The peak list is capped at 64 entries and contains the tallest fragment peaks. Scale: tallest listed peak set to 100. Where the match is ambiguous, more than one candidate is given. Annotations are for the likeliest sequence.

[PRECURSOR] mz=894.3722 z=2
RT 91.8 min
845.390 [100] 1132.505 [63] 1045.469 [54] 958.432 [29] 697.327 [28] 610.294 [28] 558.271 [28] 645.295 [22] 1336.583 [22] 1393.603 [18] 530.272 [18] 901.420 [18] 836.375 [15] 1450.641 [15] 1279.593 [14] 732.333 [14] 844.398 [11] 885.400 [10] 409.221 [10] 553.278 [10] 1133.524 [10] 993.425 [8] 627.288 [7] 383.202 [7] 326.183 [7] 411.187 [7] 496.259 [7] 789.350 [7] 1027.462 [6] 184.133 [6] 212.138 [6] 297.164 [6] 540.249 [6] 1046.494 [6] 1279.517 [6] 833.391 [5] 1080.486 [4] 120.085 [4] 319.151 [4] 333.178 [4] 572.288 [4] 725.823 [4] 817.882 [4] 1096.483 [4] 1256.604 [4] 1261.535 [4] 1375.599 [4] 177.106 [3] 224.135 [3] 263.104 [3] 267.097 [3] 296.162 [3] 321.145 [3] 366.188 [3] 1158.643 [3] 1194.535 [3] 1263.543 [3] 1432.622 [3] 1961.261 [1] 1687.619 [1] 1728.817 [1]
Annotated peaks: y3 +FSR at 409.22, y4 +S at 496.26, y5 +G at 553.28, y6 +G at 610.29, y7 +S at 697.33, y8 +F at 844.40, y9 +G at 901.42, y10 +G at 958.43, y11 +S at 1045.47, y12 +S at 1132.51, y13 +F at 1279.59, y14 +G at 1336.58, y15 +G at 1393.60, y16 +G at 1450.64, y16++ at 725.82, y11-H2O at 1027.46, y15-H2O at 1375.60, y16-H2O at 1432.62, b7-H3PO4 at 558.27, b8-H3PO4 at 645.30, b9-H3PO4 at 732.33, b10-H3PO4 at 789.35, b13-H3PO4 at 1080.49, b15-H3PO4 at 1194.54, precursor-H3PO4++ at 845.39
Candidate sequences:
1. GS(ph)LGGGFSSGGFSGGSFSR: near certain, 99%
Modified residues: phosphorylation on S2
Bond coverage: 14 of 18
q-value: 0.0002

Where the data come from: Organism of origin: Arabidopsis thaliana. Proteolytic enzyme: trypsin. Acquired on TripleTOF 5600.